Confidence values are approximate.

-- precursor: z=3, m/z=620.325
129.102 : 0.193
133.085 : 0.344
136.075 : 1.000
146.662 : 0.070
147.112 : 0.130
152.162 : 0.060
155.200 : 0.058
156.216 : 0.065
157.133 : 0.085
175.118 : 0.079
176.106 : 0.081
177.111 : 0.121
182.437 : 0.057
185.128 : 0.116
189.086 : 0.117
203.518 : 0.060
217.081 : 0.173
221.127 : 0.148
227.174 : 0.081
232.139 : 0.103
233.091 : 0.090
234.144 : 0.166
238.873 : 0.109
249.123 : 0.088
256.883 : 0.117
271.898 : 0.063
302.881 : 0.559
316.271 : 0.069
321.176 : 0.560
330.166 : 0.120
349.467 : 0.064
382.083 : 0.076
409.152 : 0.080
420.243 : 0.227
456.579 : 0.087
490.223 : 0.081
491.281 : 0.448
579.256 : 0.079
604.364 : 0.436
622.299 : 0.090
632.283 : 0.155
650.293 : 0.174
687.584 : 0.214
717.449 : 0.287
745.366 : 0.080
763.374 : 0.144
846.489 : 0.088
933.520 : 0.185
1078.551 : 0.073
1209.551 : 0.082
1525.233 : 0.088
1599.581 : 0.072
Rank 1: FTC[Carbamidomethyl]IGALYSELLAVSSK, secure
Modified residues: carbamidomethylation on C3; Formula: C84H135N19O26S; Theoretical neutral mass: 1857.9546 Da; Cleavages seen: 14 of 16; Taxon: Mus musculus; Observed mass: 1857.953 Da; Stretches of unproven order: F1-T2, I4-G5
Fragment ions: 129.102 y1-H2O | 136.075 Imm-Y | 147.112 y1 | 157.133 int(AL-CO) | 185.128 int(AL) | 189.086 int(SE-CO) | 217.081 int(SE) | 221.127 a2 | 227.174 int(LL) | 234.144 y2 | 249.123 b2 | 321.176 y3 | 330.166 int(SEL) | 409.152 b3 | 420.243 y4 | 491.281 y5 | 579.256 b5 | 604.364 y6 | 622.299 a6 | 632.283 b6-H2O | 650.293 b6 | 717.449 y7 | 745.366 b7-H2O | 763.374 b7 | 846.489 y8 | 933.520 y9

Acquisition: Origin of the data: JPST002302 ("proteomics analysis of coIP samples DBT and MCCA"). The sample under study is from Mus musculus. Conditions of this sample: treatment: anti-DBT antibody pull-down. The enzyme used for digestion was trypsin. Spectra were recorded on Q Exactive using HCD fragmentation.